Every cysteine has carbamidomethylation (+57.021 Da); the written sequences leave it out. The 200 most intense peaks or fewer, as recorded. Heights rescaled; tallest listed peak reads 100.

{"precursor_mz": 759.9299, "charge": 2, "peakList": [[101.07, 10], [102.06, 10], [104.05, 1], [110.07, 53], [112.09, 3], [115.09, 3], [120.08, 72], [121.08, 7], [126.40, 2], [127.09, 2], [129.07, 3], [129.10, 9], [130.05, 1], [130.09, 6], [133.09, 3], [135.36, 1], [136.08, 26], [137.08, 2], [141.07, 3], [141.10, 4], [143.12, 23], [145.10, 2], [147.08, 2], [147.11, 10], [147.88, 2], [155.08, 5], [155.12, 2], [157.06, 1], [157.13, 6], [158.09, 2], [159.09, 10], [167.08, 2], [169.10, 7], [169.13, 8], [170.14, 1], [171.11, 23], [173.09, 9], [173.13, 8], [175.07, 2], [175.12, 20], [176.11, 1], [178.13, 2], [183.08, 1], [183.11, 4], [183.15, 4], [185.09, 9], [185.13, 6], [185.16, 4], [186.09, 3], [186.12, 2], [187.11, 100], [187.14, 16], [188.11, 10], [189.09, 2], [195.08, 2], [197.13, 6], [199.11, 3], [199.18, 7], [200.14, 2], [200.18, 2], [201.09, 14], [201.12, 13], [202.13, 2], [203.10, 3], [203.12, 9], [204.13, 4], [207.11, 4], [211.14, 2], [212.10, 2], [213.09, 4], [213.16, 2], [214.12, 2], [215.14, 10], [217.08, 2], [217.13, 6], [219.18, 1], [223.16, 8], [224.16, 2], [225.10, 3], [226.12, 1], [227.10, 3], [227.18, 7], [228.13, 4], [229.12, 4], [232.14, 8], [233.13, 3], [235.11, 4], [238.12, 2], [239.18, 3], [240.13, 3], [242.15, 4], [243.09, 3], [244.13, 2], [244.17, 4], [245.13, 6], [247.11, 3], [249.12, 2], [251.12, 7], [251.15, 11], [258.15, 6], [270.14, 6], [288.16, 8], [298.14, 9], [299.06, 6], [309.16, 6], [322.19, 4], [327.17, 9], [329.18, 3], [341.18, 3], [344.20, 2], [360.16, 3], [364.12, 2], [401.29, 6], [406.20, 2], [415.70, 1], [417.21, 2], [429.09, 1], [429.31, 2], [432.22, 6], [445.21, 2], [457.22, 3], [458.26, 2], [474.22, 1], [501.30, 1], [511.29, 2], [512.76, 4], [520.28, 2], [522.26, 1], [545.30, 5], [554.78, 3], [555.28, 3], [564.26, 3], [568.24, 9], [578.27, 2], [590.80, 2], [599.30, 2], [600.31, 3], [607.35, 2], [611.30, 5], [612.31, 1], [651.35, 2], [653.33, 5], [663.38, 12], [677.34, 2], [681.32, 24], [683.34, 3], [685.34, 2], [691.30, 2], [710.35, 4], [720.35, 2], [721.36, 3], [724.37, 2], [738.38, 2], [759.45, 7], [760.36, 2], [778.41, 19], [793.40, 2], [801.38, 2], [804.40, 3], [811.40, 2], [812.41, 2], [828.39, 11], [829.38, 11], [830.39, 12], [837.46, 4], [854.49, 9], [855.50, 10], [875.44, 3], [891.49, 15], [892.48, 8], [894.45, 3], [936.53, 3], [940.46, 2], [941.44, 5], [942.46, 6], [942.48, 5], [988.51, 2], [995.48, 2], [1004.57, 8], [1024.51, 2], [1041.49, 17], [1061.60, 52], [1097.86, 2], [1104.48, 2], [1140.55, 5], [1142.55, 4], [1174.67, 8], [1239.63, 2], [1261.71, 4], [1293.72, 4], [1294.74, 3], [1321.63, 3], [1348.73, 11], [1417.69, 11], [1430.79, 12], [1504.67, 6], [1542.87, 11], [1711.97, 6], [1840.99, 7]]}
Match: AVSSLGLIDFDLLR, 99%
Precursor mass error: -0.1 ppm
Share of listed intensity explained: 26%
Backbone bonds with an ion: 10 of 13
Protein: Protein kinase C iota type (prkci, Q90XF2)
Location: 237-250
Protein's organism: Danio rerio
Neutral mass: 1517.845 Da
Peak labels:
| m/z | ion |
|---|---|
| 175.12 | y1 |
| 401.29 | y3 |
| 663.38 | y5 |
| 778.41 | y6 |
| 891.49 | y7 |
| 1004.57 | y8 |
| 1061.60 | y9 |
| 1174.67 | y10 |
| 1261.71 | y11 |
| 1348.73 | y12 |
| 171.11 | b2 |
| 258.15 | b3 |
| 458.26 | b5 |
| 158.09 | y1-NH3 |
| 1430.79 | y13-NH3 |
| 240.13 | b3-H2O |
| 327.17 | b4-H2O |
| 143.12 | a2 |
| 270.14 | internal SSL-H2O |
| 288.16 | internal SSL |
| 112.09 | imm R-NH3 |
| 120.08 | imm F |
| 121.08 | imm F 13C |

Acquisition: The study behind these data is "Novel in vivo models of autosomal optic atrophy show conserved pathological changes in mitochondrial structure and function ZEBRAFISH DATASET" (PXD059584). The sample analysed here came from Danio rerio. Recorded for this sample: material: larval heads. The peptides come from proteins digested with trypsin. Instrument = Q Exactive. Processing: isotope clusters collapsed and converted to charge 1; other peaks left as measured.